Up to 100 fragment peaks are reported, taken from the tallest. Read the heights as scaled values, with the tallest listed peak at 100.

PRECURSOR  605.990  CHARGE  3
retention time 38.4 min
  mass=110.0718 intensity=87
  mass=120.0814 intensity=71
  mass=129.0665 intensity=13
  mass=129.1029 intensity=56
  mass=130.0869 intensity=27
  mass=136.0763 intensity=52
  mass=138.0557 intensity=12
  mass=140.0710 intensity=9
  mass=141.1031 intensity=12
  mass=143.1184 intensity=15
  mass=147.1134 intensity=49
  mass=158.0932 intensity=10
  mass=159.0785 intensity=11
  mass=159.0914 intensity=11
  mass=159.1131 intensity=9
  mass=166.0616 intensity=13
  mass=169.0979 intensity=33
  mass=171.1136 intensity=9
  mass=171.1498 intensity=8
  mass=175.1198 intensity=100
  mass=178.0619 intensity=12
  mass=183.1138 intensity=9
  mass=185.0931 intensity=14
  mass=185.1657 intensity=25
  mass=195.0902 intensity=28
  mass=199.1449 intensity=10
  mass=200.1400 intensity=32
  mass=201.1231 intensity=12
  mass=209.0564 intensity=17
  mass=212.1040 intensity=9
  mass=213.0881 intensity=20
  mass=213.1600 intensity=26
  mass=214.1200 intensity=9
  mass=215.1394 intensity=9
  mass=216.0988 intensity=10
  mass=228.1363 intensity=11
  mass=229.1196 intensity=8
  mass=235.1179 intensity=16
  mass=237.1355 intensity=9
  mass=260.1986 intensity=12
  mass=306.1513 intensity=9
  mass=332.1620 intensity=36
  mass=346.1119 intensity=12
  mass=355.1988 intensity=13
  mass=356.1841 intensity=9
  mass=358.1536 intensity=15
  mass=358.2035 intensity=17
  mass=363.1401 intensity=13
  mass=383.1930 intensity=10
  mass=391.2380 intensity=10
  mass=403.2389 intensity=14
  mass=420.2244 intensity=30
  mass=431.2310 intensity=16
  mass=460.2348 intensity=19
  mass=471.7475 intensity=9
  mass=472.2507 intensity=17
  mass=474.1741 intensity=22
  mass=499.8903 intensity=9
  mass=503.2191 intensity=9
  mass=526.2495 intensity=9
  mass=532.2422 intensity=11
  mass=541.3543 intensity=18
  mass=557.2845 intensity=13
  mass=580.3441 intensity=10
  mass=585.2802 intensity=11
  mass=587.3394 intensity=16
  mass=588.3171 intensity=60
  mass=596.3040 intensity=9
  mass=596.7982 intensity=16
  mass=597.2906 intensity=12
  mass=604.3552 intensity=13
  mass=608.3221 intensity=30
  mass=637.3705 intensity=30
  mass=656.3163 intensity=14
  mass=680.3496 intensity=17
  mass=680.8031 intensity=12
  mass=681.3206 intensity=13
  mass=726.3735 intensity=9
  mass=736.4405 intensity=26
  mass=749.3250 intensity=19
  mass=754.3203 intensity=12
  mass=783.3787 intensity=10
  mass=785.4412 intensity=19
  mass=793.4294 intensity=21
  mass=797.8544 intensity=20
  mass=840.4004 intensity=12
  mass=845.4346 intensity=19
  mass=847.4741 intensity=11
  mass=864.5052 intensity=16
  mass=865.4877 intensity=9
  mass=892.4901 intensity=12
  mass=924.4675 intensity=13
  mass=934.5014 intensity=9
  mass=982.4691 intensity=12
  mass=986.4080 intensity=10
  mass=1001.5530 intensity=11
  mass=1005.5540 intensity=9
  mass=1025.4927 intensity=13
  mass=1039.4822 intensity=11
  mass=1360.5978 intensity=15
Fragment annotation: 110.0718 imm(H); 129.1029 y1-H2O; 130.0869 y1-NH3; 147.1134 y1; 216.0988 b2; 332.1620 b6-NH3++; 358.2035 y4; 472.2507 y5; 680.3496 b6; 793.4294 y8; 892.4901 b8; 924.4675 y9
Possible identities:
1. NTVHIDVIMLAHNPGGK: strong, 90%
Share of listed intensity explained: 20%; Bonds covered: 7 of 16; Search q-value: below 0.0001; Residues whose order the peaks leave open: N1-T2, V3-D6, V7-I8, L10-H12, P14-G16

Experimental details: Digestion was done with trypsin. MS2 fragmentation method: HCD.